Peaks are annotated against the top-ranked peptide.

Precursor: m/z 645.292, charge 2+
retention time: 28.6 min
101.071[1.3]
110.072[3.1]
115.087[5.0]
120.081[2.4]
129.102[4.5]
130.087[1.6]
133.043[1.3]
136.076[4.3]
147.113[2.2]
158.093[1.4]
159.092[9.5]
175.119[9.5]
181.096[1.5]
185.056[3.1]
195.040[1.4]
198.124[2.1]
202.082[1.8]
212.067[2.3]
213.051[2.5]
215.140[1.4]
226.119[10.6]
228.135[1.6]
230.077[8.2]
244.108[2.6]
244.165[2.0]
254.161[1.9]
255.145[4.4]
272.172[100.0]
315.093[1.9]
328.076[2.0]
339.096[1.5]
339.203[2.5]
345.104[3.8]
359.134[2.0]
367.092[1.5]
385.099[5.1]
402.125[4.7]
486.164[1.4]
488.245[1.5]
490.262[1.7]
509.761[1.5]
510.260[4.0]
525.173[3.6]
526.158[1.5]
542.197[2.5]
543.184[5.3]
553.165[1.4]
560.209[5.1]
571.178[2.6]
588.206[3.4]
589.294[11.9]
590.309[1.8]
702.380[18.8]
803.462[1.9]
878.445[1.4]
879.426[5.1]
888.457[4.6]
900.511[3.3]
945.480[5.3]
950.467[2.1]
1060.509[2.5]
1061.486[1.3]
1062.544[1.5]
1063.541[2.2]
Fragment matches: 272.172 [y2]; 702.380 [y6]; 589.294 [y5]; 175.119 [y1]; 159.092 [immonium W]; 230.077 [b2]; 945.480 [y8]; 560.209 [a5]; 385.099 [b4-NH3]; 402.125 [b4]; 888.457 [y7]; 255.145 [y2-NH3]; 345.104 [b3]; 588.206 [b5]; 244.108 [internal GW]; 571.178 [b5-NH3]; 1060.509 [y9]; 213.051 [b2-NH3]; 212.067 [b2-H2O]; 328.076 [b3-NH3]; 359.134 [internal DGW]; 254.161 [y2-H2O]; 202.082 [a2]; 488.245 [y4]; 158.093 [y1-NH3]; 215.140 [internal IT]
Candidate sequences: {"DNDGWITTDPR": "99%"}
Elemental formula: C54H80N16O21; Cleavages seen: 8 of 10; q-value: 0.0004; Precursor neutral mass: 1288.569 Da; Order taken from the database: D1-N2, T8-D9

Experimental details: Taxonomy: Ursus arctos arctos. The sample: material: blood plasma (EDTA); extract: 50K MWCO filter permeate. The enzyme used for digestion was trypsin. Tandem mass spectra were obtained on Q Exactive HF by means of HCD fragmentation.